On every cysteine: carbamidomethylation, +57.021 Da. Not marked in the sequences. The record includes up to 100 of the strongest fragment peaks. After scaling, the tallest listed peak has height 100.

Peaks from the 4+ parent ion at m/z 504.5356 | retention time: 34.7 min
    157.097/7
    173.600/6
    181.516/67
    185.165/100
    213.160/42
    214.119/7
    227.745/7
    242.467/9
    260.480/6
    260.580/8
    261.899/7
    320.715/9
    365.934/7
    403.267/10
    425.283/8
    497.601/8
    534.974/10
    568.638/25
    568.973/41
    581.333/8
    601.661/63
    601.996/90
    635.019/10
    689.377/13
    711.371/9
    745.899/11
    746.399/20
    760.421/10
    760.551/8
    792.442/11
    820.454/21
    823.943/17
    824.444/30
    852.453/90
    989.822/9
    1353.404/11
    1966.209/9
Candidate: IVVGGVNM(+15.99)LEKVDELKQK, 90%
Elemental formula: C88H155N23O28S | Mass error: +0.0 ppm | Cleavages seen: 6 of 17 | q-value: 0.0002 | From protein: Kinesin-like protein FLA10 (FLA10, P46869) | Protein's organism: Chlamydomonas reinhardtii
Annotated peaks: a2 = 185.165 | y15(2+) = 852.453 | y16(3+)+i = 601.996 | y16(3+) = 601.661 | b2 = 213.160 | y15(3+)+i = 568.973 | y14(2+)+i = 824.444 | y15(3+) = 568.638 | y15-64(2+) = 820.454 | y12(2+)+i = 746.399 | y14(2+) = 823.943 | y12(2+) = 745.899 | y6 = 760.421 | y3 = 403.267 | y12(3+) = 497.601 | int. VN = 214.119 | int. VG = 157.097

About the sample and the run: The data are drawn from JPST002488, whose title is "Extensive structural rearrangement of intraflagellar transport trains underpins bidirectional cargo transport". The sample was taken from Chlamydomonas reinhardtii. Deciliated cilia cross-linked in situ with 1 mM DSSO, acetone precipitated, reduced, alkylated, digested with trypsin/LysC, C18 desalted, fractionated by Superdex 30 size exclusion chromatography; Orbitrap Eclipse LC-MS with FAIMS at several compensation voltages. The sample: strain: CC-4422 (dhc1b-3, mt+); genotype: dhc1b-3 temperature-sensitive dynein-2 heavy chain mutant; material: cilia; treatment: 34 °C for 10 hours, in situ DSSO cross-linking; medium: Tris-acetate-phosphate (TAP); extract: DSSO cross-linked peptides, size exclusion chromatography fraction; fraction: SEC C4. Peptides were generated by digestion with trypsin. The measurements were made on Orbitrap Eclipse.